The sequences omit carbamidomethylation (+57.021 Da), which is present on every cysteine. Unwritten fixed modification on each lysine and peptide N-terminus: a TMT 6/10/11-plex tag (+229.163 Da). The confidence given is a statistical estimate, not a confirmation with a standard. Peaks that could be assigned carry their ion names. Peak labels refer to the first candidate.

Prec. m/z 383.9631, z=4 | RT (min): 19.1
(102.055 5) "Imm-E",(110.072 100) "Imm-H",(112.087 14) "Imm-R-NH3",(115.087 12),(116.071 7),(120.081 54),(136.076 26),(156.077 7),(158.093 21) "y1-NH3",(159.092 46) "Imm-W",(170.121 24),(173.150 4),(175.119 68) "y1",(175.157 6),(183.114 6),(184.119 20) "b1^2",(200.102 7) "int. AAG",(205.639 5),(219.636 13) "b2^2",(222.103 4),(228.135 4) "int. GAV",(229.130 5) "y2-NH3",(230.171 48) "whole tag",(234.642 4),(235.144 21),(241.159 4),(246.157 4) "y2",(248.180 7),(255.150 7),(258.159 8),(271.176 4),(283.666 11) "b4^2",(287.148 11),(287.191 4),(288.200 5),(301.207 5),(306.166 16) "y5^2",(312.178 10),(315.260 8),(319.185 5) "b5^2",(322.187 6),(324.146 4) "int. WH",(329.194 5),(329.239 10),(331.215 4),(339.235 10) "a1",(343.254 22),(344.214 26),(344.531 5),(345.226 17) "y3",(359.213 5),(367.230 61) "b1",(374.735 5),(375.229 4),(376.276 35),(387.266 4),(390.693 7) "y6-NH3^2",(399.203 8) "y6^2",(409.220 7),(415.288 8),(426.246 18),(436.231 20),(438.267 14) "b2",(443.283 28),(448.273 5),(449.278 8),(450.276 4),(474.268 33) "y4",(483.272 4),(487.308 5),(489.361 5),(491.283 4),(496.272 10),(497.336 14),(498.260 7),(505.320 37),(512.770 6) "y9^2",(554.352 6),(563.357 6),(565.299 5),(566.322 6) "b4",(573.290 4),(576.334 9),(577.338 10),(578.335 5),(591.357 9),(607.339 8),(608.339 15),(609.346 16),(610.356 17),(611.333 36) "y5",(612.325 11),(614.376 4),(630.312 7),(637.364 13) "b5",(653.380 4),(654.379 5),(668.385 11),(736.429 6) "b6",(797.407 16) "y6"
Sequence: HAAGAVWHEVAR, 99%
Modified residues: only the fixed ones
Formula: C66[13C]4H106N21[15N]O17
Precursor mass error: +1.4 ppm
Precursor neutral mass: 1531.823 Da
Order not shown by the fragments: none

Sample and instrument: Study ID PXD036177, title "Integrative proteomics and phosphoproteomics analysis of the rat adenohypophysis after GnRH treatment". Sample species: Rattus norvegicus. Cleaved with trypsin. Instrument and fragmentation method: Q Exactive HF, HCD.